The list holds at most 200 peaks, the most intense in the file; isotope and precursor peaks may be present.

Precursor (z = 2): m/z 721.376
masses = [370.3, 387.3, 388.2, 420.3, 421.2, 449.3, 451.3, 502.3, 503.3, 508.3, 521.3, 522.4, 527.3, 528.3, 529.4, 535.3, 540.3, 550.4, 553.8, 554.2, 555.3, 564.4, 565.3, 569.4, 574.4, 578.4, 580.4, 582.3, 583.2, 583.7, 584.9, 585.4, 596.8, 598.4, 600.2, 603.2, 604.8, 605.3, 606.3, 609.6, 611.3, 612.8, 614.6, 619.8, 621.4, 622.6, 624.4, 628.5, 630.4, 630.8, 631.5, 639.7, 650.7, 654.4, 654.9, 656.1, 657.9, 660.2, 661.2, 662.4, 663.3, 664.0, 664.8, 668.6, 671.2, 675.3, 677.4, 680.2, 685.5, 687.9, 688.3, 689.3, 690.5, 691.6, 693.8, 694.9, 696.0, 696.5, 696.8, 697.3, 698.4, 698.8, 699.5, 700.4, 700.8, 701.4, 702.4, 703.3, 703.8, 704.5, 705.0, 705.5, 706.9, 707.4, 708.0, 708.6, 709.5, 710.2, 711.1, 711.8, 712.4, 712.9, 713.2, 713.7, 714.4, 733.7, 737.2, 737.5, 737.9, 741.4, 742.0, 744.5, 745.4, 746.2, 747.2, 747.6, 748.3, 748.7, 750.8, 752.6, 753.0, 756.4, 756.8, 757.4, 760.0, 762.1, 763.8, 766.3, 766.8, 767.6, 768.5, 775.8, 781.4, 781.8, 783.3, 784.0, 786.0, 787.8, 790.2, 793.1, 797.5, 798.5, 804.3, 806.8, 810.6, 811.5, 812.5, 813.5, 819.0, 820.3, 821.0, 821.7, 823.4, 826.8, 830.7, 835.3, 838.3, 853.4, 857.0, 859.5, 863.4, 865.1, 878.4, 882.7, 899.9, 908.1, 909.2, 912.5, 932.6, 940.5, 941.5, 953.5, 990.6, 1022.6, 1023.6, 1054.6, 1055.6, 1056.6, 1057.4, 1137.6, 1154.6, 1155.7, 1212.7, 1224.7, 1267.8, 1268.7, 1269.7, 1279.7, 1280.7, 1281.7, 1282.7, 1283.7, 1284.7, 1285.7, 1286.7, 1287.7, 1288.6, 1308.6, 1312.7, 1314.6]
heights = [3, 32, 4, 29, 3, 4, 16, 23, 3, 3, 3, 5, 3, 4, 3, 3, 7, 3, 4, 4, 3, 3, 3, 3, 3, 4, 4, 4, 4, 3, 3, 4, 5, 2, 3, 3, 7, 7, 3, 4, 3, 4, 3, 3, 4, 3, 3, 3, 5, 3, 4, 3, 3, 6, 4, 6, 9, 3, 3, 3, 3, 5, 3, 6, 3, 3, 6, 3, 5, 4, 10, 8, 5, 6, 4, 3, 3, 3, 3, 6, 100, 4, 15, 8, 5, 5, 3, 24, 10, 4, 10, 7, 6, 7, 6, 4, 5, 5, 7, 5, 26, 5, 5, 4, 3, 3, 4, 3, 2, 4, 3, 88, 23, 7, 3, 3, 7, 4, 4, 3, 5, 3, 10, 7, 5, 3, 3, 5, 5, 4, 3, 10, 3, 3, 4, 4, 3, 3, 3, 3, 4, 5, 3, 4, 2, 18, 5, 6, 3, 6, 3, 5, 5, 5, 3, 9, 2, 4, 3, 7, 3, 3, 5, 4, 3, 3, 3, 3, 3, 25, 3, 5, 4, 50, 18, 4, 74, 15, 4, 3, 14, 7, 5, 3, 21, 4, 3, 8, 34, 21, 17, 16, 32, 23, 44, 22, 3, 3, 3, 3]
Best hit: (tmtpro)-DYDLEDVLR (99%)
PTMs: a TMTpro tag on the N-terminus; Chemical formula: C57[13C]7H101N13[15N]2O22; Calculated monoisotopic mass: 1440.7421 Da; Bonds covered: 8 of 8; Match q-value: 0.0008; Neutral mass: 1440.737 Da
Peak labels: 387.3 is y3, 502.3 is y4, 744.5 is y6, 859.5 is y7, 1022.6 is y8, 420.3 is b1, 698.4 is b3, 811.5 is b4, 940.5 is b5, 1055.6 is b6, 1154.6 is b7, 1267.8 is b8, 712.4 is parent-H2O^2, 388.2 is y3 13C, 421.2 is b1 13C, 503.3 is y4 13C, 745.4 is y6 13C, 812.5 is b4 13C, 941.5 is b5 13C, 1023.6 is y8 13C, 1056.6 is b6 13C, 1155.7 is b7 13C, 1268.7 is b8 13C

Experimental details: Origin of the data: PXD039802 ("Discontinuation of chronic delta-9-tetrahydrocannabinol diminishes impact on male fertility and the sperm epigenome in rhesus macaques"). The sample originates from Macaca mulatta. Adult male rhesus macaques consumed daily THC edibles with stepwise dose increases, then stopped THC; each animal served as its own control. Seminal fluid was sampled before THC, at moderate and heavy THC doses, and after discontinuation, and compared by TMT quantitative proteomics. Sample details: run type: fraction series; material: seminal fluid; mixed conditions: pre-THC, moderate THC, heavy THC and post-discontinuation samples plus pooled reference. The proteins had been digested by trypsin. Run on Orbitrap Fusion. Low-resolution MS/MS; allow 0.5 m/z on fragment masses.